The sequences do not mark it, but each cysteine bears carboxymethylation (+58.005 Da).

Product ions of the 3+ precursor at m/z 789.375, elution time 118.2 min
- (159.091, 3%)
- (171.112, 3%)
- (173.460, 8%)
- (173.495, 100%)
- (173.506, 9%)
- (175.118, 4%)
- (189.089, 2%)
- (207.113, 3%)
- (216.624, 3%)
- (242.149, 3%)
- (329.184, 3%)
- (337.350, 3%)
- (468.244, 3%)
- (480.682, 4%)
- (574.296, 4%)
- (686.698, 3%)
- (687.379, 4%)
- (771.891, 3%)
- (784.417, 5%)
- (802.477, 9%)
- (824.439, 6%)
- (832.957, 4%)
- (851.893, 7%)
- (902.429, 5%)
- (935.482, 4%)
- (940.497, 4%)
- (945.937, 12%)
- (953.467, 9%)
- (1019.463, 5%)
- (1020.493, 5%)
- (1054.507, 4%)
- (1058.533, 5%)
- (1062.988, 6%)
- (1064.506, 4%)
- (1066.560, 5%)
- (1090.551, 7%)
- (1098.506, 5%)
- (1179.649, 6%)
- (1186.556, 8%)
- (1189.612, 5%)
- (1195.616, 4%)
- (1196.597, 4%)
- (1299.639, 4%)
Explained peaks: y16(2+) at 945.937 | y10 at 1186.556 | y14(2+) at 851.893 | y18(2+) at 1062.988 | b18(2+) at 1019.463 | y19(2+) at 1098.506 | y11 at 1299.639 | y1 at 175.118 | b2 at 171.112 | b3 at 242.149 | b4 at 329.184
Matches:
* GLASFSTCELIQYVQDHSPGR (prob. 0.99)
PTMs: only the fixed ones | Calculated mass: 2365.1009 Da | Share of listed intensity explained: 20%
Another precursor seems to contribute: KFDVNTSAVQVLIEHIGNLDR [z=3] - y5 at 574.296 | y6 at 687.379 | y7 at 824.439 | y9 at 1066.560 | b10 at 1090.551 | y10 at 1179.649 | b11 at 1189.612

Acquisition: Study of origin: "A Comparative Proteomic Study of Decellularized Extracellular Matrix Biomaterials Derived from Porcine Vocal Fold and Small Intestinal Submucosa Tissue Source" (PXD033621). The origin of the sample is Sus scrofa. Sample details: material: vocal fold; treatment: decellularized. The protease used was trypsin. Measured on Orbitrap Fusion.